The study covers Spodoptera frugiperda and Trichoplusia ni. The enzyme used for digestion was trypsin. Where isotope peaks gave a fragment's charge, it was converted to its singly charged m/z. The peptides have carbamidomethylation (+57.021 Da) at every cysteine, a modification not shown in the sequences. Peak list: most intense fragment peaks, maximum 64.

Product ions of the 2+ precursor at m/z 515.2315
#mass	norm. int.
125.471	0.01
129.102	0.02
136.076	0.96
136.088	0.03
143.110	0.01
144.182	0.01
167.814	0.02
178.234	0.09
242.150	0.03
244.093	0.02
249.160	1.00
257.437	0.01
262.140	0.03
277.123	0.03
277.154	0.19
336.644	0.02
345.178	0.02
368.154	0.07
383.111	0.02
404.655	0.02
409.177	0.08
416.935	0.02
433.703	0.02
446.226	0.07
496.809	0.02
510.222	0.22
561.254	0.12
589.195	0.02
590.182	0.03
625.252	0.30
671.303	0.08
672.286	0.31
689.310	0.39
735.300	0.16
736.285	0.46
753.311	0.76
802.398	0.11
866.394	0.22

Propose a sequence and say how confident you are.
YLQDTM[+15.9949]DK
P(correct): 0.99

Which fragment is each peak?
129.10 [y1-H2O]; 136.08 [Y immonium]; 242.15 [internal LQ]; 244.09 [internal QD]; 249.16 [a2]; 262.14 [y2]; 277.15 [b2]; 345.18 [y3-CH4SO]; 368.15 [y6-H2O 2+]; 409.18 [y3]; 433.70 [y7 2+]; 446.23 [y4-CH4SO]; 510.22 [y4]; 561.25 [y5-CH4SO]; 625.25 [y5]; 689.31 [y6-CH4SO]; 735.30 [y6-H2O]; 736.29 [y6-NH3]; 753.31 [y6]; 802.40 [y7-CH4SO]; 866.39 [y7]

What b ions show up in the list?
b2.

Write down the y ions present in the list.
y2, y3, y4, y5, y6 and y7.

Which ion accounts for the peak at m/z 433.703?
m/z 433.703, ion y7 2+, the last 7 residues (LQDTMDK), charge 2+.

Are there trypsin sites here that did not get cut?
None were missed.